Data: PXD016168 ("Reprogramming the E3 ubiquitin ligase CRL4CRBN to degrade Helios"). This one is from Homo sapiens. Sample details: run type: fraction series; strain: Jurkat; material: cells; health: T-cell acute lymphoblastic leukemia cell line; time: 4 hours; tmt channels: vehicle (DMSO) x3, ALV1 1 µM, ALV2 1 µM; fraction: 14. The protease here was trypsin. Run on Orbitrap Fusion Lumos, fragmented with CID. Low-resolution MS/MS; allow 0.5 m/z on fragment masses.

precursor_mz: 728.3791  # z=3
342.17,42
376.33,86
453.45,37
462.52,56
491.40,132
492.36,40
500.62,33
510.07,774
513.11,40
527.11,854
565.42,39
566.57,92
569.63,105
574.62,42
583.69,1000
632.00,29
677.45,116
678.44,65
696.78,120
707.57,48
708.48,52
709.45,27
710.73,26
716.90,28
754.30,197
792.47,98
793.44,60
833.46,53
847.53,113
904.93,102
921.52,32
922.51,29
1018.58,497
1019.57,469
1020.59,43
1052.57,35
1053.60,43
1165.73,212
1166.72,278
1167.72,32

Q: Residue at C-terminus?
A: It is lysine (K).

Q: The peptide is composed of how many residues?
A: It contains 14 residues.

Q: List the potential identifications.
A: [TMT6plex]-PHLMSQELPEDWDK[TMT6plex] [99%]

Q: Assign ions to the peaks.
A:
m/z 376.33: y1 +K[TMT6plex]
m/z 491.40: y2 +D
m/z 677.45: y3 +W
m/z 792.47: y4 +D
m/z 921.52: y5 +E
m/z 1018.58: y6 +P
m/z 510.07: y6^2+
m/z 566.57: y7^2+ +L
m/z 708.48: b4
m/z 462.52: b6^2+ +SQ
m/z 1052.57: b7 +E
m/z 527.11: b7^2+
m/z 1165.73: b8 +L
m/z 583.69: b8^2+
m/z 632.00: b9^2+ +P
m/z 696.78: b10^2+ +E
m/z 754.30: b11^2+ +D
m/z 904.93: b13^2+ +WD
m/z 492.36: y2 M+1
m/z 678.44: y3 M+1
m/z 709.45: b4 M+1
m/z 793.44: y4 M+1

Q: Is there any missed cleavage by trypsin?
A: No.

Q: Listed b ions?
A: b4, b6, b7, b8, b9, b10, b11 and b13.

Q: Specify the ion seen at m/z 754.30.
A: m/z 754.30 is b11^2+: the first 11 residues (PHLMSQELPED), charge 2+.

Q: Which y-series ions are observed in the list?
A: y1, y2, y3, y4, y5, y6 and y7.